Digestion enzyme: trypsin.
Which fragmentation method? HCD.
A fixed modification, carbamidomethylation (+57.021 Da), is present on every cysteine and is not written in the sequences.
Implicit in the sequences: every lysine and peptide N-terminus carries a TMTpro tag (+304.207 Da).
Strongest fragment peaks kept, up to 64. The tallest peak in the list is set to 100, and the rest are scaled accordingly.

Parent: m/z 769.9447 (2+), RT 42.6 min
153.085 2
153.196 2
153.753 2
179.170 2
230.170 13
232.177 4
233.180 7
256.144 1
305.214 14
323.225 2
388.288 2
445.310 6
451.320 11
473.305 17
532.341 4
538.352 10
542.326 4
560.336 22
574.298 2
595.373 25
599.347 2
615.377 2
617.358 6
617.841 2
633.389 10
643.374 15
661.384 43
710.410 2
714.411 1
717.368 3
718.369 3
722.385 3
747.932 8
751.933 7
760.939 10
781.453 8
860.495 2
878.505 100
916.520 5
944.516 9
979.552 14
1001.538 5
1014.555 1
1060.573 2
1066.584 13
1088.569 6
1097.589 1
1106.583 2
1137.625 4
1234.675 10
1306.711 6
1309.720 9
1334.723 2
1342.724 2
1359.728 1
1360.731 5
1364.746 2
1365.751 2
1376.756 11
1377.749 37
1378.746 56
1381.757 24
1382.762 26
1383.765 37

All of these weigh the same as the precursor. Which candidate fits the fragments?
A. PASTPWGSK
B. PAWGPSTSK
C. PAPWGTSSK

Which one? A, PASTPWGSK. Compare the matched b and y ions: 14 for A, 7 for B and 7 for C.

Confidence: 0.99
Peak assignments: 305.214 is tag ion | 445.310 is a2 | 451.320 is y1 | 473.305 is b2 | 532.341 is a3 | 538.352 is y2 | 542.326 is b3-H2O | 560.336 is b3 | 595.373 is y3 | 633.389 is a4 | 643.374 is b4-H2O | 661.384 is b4 | 760.939 is p-H2O++ | 781.453 is y4 | 860.495 is y5-H2O | 878.505 is y5 | 916.520 is a6 | 944.516 is b6 | 979.552 is y6 | 1001.538 is b7 | 1060.573 is a8 | 1066.584 is y7 | 1088.569 is b8 | 1137.625 is y8